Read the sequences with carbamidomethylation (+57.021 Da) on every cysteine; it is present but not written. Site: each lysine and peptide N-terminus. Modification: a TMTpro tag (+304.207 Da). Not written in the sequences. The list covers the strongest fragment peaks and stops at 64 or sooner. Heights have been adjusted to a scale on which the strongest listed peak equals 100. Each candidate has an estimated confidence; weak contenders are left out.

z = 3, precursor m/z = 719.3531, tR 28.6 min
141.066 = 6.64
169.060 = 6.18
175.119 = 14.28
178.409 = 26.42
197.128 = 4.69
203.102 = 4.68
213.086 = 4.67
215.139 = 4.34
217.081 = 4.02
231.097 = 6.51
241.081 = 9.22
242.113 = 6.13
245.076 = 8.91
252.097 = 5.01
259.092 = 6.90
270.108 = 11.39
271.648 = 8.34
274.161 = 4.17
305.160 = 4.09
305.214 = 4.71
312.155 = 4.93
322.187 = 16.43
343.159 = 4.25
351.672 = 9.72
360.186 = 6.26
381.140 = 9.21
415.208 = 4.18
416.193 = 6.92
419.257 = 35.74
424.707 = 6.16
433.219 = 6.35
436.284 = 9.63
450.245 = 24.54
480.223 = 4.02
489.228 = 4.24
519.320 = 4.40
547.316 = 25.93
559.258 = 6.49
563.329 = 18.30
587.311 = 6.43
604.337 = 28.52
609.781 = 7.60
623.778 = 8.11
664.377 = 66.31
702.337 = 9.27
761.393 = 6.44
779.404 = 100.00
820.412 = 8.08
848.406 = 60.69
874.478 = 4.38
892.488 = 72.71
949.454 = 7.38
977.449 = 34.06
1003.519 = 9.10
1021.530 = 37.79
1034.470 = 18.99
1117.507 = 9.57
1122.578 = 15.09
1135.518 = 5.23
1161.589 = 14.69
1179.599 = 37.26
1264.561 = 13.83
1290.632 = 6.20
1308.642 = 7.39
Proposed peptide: NQGDEEGTEIDTLQFR
How sure: 99%
Chemical formula: C84[13C]7H143N23[15N]2O35; Calculated monoisotopic mass: 2155.0354 Da; Explained intensity: 83%; Species: Homo sapiens
Peak identities:
* 779.40 = y6
* 892.49 = y7
* 664.38 = y5
* 848.41 = b5
* 1021.53 = y8
* 1179.60 = y10
* 419.26 = b1
* 977.45 = b6
* 604.34 = b3
* 547.32 = b2
* 450.25 = y3
* 1034.47 = b7
* 563.33 = y4
* 322.19 = y2
* 1122.58 = y9
* 1161.59 = y10-18
* 175.12 = y1
* 1264.56 = b9
* 1117.51 = b8-18
* 702.34 = b4-17
* 241.08 = int(EE-18)
* 1003.52 = y8-18
* 245.08 = int(DE)
* 820.41 = a5
* 1308.64 = y11
* 949.45 = a6
* 259.09 = int(EE)
* 231.10 = int(TE)
* 761.39 = y6-18
* 587.31 = b3-17
* 433.22 = y3-17
* 1290.63 = y11-18
* 1135.52 = b8
* 305.21 = cleaved tag
* 197.13 = int(TL-18)
* 203.10 = int(TE-28)
* 213.09 = int(TE-18)
* 519.32 = a2
* 874.48 = y7-18
* 215.14 = int(TL)
* 305.16 = y2-17
* 217.08 = int(DT)

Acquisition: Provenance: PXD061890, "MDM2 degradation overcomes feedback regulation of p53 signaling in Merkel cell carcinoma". Taxonomy: Homo sapiens. Cells lysed in 8 M urea/EPPS, reduced (TCEP), alkylated (iodoacetamide), methanol-chloroform precipitated, trypsin digested, TMT labelled and fractionated; analysed on Orbitrap Fusion Lumos. The proteins underwent trypsin digestion. The instrument was Orbitrap Fusion Lumos, and the fragmentation method was HCD.